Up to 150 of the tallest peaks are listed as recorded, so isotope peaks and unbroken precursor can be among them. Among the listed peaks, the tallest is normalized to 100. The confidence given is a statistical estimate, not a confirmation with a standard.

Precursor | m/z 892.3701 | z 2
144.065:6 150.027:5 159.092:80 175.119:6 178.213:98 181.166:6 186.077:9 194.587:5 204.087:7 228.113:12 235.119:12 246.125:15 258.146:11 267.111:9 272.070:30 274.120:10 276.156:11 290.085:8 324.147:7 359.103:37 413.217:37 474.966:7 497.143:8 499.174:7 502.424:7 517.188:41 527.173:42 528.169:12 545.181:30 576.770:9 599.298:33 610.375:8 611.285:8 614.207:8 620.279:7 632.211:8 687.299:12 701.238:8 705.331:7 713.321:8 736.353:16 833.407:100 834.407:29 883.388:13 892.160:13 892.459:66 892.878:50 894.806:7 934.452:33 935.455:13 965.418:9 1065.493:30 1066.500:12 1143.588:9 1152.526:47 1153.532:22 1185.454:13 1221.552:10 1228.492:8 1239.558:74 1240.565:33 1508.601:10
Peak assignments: 833.407: y6, 159.092: immonium W, 1239.558: y10, 1152.526: y9, 527.173: b4-H2O, 517.188: a4, 359.103: b3, 413.217: y3, 934.452: y7, 599.298: y4, 1240.565: y10 isotope, 545.181: b4, 272.070: b2, 1065.493: y8, 834.407: y6 isotope, 1153.532: y9 isotope, 736.353: y5, 246.125: int SW-CO, 935.455: y7 isotope, 1185.454: b10, 687.299: int PHWHE, 1066.500: y8 isotope, 235.119: int PH, 276.156: y2, 258.146: y2-H2O, 274.120: int SW, 1221.552: y10-H2O, 1508.601: b12, 576.770: y9^2, 267.111: int HE, 632.211: b5, 701.238: b6-H2O, 614.207: b5-H2O, 611.285: y10-H2O^2, 713.321: y11^2, 324.147: int HW, 620.279: y10^2
Best match: C[Carbamidomethyl]Q[Ammonia-loss]SWSSMTPHWHEK (favoured)
Precursor neutral mass: 1782.726 Da

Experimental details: Organism of origin: Macaca mulatta. Sample details: material: depleted plasma; health: cortical injury of primary motor cortex; time: 14 days after injury (before second infusion). Enzymatic digestion was performed using trypsin. MS/MS on Orbitrap Fusion Lumos, fragmentation by HCD.